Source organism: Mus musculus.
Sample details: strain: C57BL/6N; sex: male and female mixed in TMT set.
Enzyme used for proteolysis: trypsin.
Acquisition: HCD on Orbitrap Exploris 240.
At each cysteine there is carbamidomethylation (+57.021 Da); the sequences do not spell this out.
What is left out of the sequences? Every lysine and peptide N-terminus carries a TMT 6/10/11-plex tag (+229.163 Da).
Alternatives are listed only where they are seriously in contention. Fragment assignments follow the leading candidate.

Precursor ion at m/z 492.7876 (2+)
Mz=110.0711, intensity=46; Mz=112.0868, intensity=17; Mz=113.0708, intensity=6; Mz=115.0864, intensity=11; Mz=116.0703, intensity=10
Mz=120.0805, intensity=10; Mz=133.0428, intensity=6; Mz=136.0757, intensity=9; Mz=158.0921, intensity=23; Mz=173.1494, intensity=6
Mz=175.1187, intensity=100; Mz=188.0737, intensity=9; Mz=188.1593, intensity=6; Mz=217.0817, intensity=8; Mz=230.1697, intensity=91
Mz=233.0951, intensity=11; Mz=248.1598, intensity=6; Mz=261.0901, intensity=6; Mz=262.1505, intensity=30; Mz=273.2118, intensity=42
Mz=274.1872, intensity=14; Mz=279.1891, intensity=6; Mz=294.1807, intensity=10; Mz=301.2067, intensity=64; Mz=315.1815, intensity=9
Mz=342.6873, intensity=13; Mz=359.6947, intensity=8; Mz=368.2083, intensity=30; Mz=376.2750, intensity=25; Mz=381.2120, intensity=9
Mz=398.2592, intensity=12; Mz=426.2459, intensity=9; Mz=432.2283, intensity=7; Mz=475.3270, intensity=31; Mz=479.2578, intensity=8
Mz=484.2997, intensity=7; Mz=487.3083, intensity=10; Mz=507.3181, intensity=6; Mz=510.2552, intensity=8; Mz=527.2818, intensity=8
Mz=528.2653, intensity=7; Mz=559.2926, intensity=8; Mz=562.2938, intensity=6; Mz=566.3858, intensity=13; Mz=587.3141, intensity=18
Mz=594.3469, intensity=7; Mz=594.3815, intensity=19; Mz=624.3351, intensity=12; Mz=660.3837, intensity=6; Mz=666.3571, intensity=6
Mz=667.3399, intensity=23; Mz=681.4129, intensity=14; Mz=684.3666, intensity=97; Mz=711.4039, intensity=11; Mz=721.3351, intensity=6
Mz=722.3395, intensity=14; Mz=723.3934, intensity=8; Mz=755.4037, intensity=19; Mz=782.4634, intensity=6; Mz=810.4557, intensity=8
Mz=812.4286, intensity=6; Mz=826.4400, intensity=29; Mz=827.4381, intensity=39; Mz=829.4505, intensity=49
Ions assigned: imm R-17 (112.0868), y1-17 (158.0921), y1 (175.1187), tag ion (230.1697), a1 (273.2118), int PPV (294.1807), b1 (301.2067), y6^2 (342.6873), int PPVS (381.2120), b2 (398.2592), int PPVSE (510.2552), a4 (566.3858), y5 (587.3141), b4 (594.3815), y6-18 (666.3571), y6-17 (667.3399), b5 (681.4129), y6 (684.3666), a6 (782.4634), b6 (810.4557)
Best match: APPVSER [good]
Molecular formula: C40[13C]4H74N11[15N]O13; Theoretical neutral mass: 983.5603 Da; Precursor error: +0.4 ppm; Precursor neutral mass: 983.561 Da